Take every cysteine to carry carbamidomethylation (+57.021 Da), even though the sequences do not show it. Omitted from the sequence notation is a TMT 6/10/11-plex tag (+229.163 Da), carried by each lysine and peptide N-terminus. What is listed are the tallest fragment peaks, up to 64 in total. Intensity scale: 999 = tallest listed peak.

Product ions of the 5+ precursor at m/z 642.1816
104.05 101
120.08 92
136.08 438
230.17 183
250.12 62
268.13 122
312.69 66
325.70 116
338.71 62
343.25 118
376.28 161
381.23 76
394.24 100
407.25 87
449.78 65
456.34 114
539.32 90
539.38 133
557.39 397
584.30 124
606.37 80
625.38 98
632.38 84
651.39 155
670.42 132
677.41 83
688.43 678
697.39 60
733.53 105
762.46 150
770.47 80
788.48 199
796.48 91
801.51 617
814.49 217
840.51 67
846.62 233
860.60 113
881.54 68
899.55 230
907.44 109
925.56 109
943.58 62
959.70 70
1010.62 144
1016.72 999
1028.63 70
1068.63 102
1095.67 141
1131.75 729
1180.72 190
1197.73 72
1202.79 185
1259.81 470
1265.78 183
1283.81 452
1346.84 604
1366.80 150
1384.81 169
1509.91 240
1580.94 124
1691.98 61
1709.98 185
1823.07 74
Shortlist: {"IITMLPTSINAIEAYSGAN(deam)GILKK": "almost certain, 99%"}
Monoisotopic mass: 3205.8605 Da
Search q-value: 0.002
Protein match: 3-hydroxyisobutyrate dehydrogenase, mitochondrial (HIBADH, P31937)
Protein positions: 99-122
Species: Homo sapiens
Precursor neutral mass: 3205.872 Da
Fragment matches: y5 (1016.72) | y6 (1131.75) | b4 (688.43) | b5 (801.51) | y9 (1346.84) | y8 (1259.81) | immonium Y (136.08) | b3 (557.39) | y10 (1509.91) | y3 (846.62) | y12 (1709.98) | y7 (1202.79) | whole tag (230.17) | b11 (1384.81) | y1 (376.28) | b11-H2O (1366.80) | b3-H2O (539.38) | b4-H2O (670.42) | int PTSINA (584.30) | y11 (1580.94) | b1 (343.25) | b2 (456.34) | y2 (733.53) | b8-H2O (1068.63) | immonium M (104.05) | y13 (1823.07) | y4 (959.70) | y12-H2O (1691.98)

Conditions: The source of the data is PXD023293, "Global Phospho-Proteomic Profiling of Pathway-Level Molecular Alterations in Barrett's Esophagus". Sampled organism(s): Homo sapiens. The sample: material: esophageal biopsy; multiplexed: Barrett's esophagus, paired adjacent normal and non-Barrett's control biopsies. The digest was prepared with trypsin. Mass spectrometer: Q Exactive HF-X. The software merged each recognised isotope cluster into one peak at charge 1.